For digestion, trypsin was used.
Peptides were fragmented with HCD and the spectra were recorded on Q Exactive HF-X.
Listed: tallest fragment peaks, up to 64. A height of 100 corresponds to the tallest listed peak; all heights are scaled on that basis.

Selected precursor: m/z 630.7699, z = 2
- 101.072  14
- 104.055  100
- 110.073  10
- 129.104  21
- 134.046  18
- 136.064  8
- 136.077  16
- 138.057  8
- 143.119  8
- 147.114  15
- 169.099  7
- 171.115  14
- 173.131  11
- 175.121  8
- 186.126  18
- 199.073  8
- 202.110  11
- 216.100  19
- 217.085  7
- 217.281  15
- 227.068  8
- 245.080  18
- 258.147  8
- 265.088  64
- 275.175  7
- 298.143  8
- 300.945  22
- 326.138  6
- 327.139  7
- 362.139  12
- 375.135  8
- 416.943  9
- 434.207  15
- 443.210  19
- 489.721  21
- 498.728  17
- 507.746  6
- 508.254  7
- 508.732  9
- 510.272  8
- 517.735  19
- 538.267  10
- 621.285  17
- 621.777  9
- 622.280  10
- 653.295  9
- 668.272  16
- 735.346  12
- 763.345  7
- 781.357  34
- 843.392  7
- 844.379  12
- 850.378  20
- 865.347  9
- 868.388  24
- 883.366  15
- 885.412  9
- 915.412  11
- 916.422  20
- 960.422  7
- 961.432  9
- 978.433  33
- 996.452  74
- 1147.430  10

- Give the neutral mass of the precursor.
  First m/z − 1.00728, then × 2: 1259.525 Da.

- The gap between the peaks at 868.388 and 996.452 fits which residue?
  The difference is 128.064, which corresponds to glutamine (Q), residue mass 128.059.

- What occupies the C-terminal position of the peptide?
  Aspartate (D).

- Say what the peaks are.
  134.046: y1 +D, 265.088: y2 +M, 171.115: b2 +IG, 538.267: b5 +ETH, 653.295: b6 +D, 781.357: b8 +GA, 868.388: b9 +S, 996.452: b10 +Q, 498.728: b10++, 375.135: y3-H2O, 763.345: b8-H2O, 850.378: b9-H2O, 978.433: b10-H2O, 489.721: b10-H2O++, 143.119: a2, 510.272: a5, 216.100: int. SQ, 101.072: imm Q, 104.055: imm M, 110.073: imm H

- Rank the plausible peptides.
  IGETHDGASQMD
Probability: 0.99

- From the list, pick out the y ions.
  y1 and y2.

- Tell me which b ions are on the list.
  b2, b5, b6, b8, b9 and b10.

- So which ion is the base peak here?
  m/z 104.055 is identified as imm M, representing the immonium ion of methionine.